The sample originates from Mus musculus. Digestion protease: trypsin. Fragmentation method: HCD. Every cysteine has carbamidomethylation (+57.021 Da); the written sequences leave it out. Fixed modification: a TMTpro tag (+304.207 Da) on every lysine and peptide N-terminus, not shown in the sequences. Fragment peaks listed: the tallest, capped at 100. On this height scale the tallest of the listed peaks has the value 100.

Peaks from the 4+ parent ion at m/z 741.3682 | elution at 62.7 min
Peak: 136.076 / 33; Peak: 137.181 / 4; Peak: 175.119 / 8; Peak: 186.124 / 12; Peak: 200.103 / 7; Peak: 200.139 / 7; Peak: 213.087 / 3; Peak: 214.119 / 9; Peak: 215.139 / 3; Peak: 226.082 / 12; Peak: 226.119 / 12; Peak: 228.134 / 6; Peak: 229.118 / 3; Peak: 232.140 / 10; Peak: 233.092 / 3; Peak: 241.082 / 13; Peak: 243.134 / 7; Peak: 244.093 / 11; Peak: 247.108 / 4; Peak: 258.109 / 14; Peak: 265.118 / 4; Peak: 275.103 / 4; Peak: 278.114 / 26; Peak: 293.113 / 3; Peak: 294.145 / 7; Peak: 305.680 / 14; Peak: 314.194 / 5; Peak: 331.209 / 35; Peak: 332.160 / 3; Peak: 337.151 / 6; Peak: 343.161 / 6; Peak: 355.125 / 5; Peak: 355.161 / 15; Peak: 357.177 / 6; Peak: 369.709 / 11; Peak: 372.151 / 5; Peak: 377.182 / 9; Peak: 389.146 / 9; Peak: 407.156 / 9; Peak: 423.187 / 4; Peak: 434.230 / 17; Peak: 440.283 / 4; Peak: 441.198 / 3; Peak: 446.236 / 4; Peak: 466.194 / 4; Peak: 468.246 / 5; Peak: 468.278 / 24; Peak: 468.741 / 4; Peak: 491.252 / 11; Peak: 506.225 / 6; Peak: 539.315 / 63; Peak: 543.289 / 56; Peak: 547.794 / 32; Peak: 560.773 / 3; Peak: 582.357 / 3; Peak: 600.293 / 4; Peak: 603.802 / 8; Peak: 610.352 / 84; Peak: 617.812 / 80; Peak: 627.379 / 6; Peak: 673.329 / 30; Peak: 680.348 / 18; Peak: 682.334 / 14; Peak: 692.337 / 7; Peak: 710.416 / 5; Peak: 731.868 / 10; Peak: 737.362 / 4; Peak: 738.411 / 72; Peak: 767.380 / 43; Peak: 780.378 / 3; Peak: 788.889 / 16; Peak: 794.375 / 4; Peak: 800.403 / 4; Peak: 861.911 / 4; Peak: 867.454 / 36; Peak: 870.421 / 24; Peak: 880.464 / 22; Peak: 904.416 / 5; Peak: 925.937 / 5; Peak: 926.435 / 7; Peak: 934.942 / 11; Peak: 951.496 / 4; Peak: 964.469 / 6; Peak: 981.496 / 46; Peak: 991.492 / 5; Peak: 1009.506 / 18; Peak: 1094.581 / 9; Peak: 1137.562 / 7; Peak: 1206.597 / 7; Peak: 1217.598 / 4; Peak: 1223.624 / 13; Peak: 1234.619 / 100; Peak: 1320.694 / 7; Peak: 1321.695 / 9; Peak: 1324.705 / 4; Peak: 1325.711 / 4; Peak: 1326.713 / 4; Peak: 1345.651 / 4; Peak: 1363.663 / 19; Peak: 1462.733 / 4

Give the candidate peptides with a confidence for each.
- YAAQENLEYNVEPQEISHPDVGR - 0.99

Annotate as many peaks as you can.
y11 = 1234.62, b3 = 610.35, y11^2+ = 617.81, b4 = 738.41, b2 = 539.32, y5 = 543.29, b6 = 981.50, y7 = 767.38, b5 = 867.45, y3 = 331.21, Imm-Y = 136.08, y12-H2O^2+ = 673.33, int YN = 278.11, y15^2+ = 870.42, b1 = 468.28, y8 = 880.46, y12 = 1363.66, y6 = 680.35, y9 = 1009.51, y14^2+ = 788.89, int EPQ = 355.16, y12^2+ = 682.33, int QE = 258.11, b8 = 1223.62, int NV-CO = 186.12, int PQ = 226.12, int EN-H2O = 226.08, int EN = 244.09, y16^2+ = 934.94, y2 = 232.14, y13^2+ = 731.87, int YNV = 377.18, int NV = 214.12, int EYN = 407.16, b7 = 1094.58, int EYN-H2O = 389.15, y1 = 175.12, b8-NH3 = 1206.60, int LE = 243.13, int NL-CO = 200.14, y16-NH3^2+ = 926.44, int AQ = 200.10, y10 = 1137.56, int PQEISH = 692.34, int EPQ-H2O = 337.15, int ENL = 357.18, int EYNV = 506.23, int NL = 228.13, int NVE = 343.16, b6-NH3 = 964.47, int PQEI = 468.25, y16-H2O^2+ = 925.94, a4 = 710.42, y17^2+ = 991.49, int QEN = 372.15, int EY-H2O = 275.10, int EY-CO = 265.12, y11-NH3 = 1217.60, y12-H2O = 1345.65, y13 = 1462.73, a1 = 440.28, y4 = 446.24, y15-NH3^2+ = 861.91, a3 = 582.36, y6-NH3^2+ = 332.16, int VE = 229.12, int PD = 213.09, y10-NH3^2+ = 560.77, int LE-CO = 215.14, y14-NH3^2+ = 780.38, int EY = 293.11

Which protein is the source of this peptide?
F-box only protein 21 (Fbxo21, Q8VDH1), residues 562 to 584.